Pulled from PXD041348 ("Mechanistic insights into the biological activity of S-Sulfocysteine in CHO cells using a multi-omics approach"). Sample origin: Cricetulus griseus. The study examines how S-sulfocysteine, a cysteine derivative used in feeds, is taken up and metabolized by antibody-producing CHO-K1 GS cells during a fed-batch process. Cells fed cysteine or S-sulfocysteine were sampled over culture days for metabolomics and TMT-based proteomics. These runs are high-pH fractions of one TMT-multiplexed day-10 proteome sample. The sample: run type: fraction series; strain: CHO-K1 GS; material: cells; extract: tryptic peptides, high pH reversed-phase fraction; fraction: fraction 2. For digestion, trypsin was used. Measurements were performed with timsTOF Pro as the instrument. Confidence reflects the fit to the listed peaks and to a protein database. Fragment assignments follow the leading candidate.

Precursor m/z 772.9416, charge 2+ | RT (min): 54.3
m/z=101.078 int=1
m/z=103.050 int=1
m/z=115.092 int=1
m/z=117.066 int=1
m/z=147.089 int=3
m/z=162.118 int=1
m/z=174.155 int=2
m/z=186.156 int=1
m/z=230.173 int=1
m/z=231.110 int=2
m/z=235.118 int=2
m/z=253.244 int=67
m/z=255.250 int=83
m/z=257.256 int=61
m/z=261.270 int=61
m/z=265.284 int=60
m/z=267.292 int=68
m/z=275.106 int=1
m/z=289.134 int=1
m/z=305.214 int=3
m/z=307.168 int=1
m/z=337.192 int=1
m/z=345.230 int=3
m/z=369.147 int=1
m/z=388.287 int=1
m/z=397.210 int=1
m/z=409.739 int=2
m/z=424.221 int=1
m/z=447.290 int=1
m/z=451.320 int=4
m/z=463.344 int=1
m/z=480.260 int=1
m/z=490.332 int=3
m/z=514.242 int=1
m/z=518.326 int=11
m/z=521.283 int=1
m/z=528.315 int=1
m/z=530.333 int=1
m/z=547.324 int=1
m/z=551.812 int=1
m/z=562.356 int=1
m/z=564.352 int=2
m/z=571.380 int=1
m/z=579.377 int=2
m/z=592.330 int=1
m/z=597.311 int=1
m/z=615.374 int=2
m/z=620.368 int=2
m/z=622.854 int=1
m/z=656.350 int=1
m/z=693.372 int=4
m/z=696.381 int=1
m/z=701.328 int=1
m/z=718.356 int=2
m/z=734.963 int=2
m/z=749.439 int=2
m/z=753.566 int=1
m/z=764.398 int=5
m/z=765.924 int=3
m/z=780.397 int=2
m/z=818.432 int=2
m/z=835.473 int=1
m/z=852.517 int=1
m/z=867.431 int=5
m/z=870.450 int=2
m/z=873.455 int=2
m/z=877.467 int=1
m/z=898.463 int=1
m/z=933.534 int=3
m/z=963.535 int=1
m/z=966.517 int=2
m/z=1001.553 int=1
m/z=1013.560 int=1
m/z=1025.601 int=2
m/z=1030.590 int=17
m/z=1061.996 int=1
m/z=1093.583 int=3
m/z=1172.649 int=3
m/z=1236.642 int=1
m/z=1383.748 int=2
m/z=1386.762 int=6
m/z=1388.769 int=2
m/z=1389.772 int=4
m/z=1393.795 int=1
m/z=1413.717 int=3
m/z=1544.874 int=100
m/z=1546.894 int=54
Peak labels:
ion	m/z
y1 +K[+304.2071]	451.320
y2 +Q	579.377
y5 +SSV	852.517
b2 +[+304.2071]-SE	521.283
b3 +A	592.330
b4 +T	693.372
b5 +S	780.397
b6 +S	867.431
b7 +V	966.517
y2-NH3	562.356
y5-NH3	835.473
precursor	1544.874
whole tag	305.214
Matches: {"[+304.2071]-SEATSSVQK[+304.2071]": 0.65}
Measured neutral mass: 1543.869 Da